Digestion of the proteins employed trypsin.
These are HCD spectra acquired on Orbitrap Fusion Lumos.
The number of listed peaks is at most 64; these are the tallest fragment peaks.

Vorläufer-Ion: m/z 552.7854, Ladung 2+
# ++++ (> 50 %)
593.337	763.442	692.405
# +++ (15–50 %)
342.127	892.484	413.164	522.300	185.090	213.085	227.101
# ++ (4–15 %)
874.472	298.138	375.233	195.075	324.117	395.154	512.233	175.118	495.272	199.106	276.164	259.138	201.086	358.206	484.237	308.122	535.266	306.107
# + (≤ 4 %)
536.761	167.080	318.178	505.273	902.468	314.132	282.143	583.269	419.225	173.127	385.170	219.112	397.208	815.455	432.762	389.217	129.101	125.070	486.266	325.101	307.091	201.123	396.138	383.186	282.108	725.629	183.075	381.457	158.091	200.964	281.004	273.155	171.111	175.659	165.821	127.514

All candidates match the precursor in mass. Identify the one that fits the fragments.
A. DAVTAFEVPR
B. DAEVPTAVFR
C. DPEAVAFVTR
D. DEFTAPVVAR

C = DPEAVAFVTR.

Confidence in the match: high
Fragment matches: 175.118 (y1), 276.164 (y2), 375.233 (y3), 522.300 (y4), 593.337 (y5), 692.405 (y6), 763.442 (y7), 892.484 (y8), 495.272 (y9++), 213.085 (b2), 342.127 (b3), 413.164 (b4), 512.233 (b5), 583.269 (b6), 158.091 (y1-NH3), 259.138 (y2-NH3), 358.206 (y3-NH3), 505.273 (y4-NH3), 874.472 (y8-H2O), 486.266 (y9-H2O++), 195.075 (b2-H2O), 324.117 (b3-H2O), 395.154 (b4-H2O), 185.090 (a2), 314.132 (a3), 385.170 (a4), 484.237 (a5), 171.111 (AV internal), 173.127 (VT-CO internal), 183.075 (EA-H2O internal), 199.106 (PE-CO internal), 201.086 (EA internal), 201.123 (VT internal), 219.112 (AF internal), 227.101 (PE internal), 298.138 (PEA internal), 318.178 (VAF internal), 389.217 (AVAF internal), 397.208 (PEAV internal), 419.225 (AFVT internal)